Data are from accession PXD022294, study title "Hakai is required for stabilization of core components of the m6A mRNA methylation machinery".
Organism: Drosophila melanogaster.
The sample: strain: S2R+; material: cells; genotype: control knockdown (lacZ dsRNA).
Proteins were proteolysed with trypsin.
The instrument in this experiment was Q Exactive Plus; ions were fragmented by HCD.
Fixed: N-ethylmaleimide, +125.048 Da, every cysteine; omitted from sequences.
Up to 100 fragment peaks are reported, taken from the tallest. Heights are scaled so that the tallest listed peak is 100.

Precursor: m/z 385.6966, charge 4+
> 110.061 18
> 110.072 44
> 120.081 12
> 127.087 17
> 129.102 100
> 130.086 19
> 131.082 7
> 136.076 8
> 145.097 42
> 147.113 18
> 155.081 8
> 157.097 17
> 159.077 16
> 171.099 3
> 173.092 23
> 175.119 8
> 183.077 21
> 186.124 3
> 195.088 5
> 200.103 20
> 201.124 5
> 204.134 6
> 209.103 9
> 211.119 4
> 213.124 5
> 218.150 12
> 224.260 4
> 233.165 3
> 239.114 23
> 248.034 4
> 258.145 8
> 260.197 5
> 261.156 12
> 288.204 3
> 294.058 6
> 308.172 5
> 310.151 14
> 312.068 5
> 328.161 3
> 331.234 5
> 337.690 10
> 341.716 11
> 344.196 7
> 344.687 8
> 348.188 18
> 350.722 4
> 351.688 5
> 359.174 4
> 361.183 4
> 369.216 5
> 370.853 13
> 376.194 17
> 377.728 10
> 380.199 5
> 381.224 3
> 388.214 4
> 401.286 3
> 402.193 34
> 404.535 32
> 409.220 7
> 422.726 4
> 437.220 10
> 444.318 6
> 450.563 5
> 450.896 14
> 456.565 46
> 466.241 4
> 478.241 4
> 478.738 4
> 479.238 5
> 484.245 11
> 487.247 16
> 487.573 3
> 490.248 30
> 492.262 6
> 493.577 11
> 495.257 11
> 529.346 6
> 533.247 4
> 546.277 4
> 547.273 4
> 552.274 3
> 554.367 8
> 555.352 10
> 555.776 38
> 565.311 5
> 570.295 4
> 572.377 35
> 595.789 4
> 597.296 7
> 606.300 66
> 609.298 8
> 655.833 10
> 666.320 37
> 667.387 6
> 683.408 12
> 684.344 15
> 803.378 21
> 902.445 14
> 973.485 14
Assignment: ATGVTHAVHGNFSGGK
Estimated confidence: 0.99
PTMs: none; Molecular formula: C66H102N22O21; Species: Drosophila melanogaster; Observed mass: 1538.757 Da; Order not shown by the fragments: none
Peaks accounted for: 110.072 -> immonium H, 120.081 -> immonium F, 129.102 -> y1-H2O, 130.086 -> y1-NH3, 131.082 -> y3²⁺, 145.097 -> a2, 147.113 -> y1, 155.081 -> b2-H2O, 157.097 -> int(GV), 159.077 -> int(TG), 173.092 -> b2, 186.124 -> y2-H2O, 195.088 -> int(HG), 201.124 -> int(VT), 204.134 -> y2, 209.103 -> int(HA), 211.119 -> int(TH-CO), 239.114 -> int(TH), 258.145 -> int(TGV), 261.156 -> y3, 308.172 -> int(HAV), 310.151 -> int(THA), 348.188 -> y4, 370.853 -> y11³⁺, 402.193 -> y8²⁺, 404.535 -> y12³⁺, 409.220 -> int(VTHA), 456.565 -> y14³⁺, 466.241 -> b10²⁺, 478.241 -> y10-H2O²⁺, 478.738 -> y10-NH3²⁺, 487.247 -> y10²⁺, 490.248 -> y15³⁺, 495.257 -> y5, 555.776 -> y11²⁺, 597.296 -> y12-H2O²⁺, 606.300 -> y12²⁺, 609.298 -> y6, 655.833 -> y13²⁺, 666.320 -> y7, 684.344 -> y14²⁺, 803.378 -> y8, 902.445 -> y9, 973.485 -> y10
Probably mixed in: AQQLLAK, charge 2, m/z 386.24; its peaks: 200.103 -> b2, 218.150 -> y2, 328.161 -> b3, 331.234 -> y3, 444.318 -> y4, 572.377 -> y5